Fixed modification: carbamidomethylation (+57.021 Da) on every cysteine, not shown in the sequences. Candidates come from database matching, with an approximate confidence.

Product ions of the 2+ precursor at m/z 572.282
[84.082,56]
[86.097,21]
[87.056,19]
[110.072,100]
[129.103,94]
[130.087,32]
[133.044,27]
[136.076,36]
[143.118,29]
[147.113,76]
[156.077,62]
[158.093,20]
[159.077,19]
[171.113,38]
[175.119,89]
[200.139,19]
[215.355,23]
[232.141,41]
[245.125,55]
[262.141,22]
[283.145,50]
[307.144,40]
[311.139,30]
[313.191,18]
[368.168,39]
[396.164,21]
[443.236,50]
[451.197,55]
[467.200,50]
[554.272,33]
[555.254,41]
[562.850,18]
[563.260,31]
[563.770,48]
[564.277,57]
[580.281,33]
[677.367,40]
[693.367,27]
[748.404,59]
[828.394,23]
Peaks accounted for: y1 (147.113), y2 (307.144), y4 (451.197), y5 (564.277), y6 (677.367), y7 (748.404), y8^2 (443.236), b4 (396.164), b5 (467.200), b6 (580.281), b7 (693.367), y1-H2O (129.103), y1-NH3 (130.087), b6-NH3 (563.260), a4 (368.168), precursor-NH3^2 (563.770), int(LG-CO) (143.118), int(LG) (171.113), K-NH3 immonium (84.082), L/I immonium (86.097), N immonium (87.056), H immonium (110.072), C(cam) immonium (133.044)
Likeliest peptide: SGNHALLGSCK (99%)
Elemental formula: C46H78N16O16S | Calculated mass: 1142.5502 Da | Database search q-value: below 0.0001 | From protein: N/a (Copine, D7FXN0) | Organism: Ectocarpus siliculosus | Observed mass: 1142.549 Da | Order not fixed by the main ion series: S1-N3, G8-S9

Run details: The sample was prepared from Ectocarpus siliculosus. Conditions of this sample: strain: Ec32; material: histones from isolated nuclei; extract: acid-extracted histones, SDS-PAGE gel band, protease digest. Proteolysis: trypsin. Spectra were acquired by HCD fragmentation; the instrument was Q Exactive HF-X.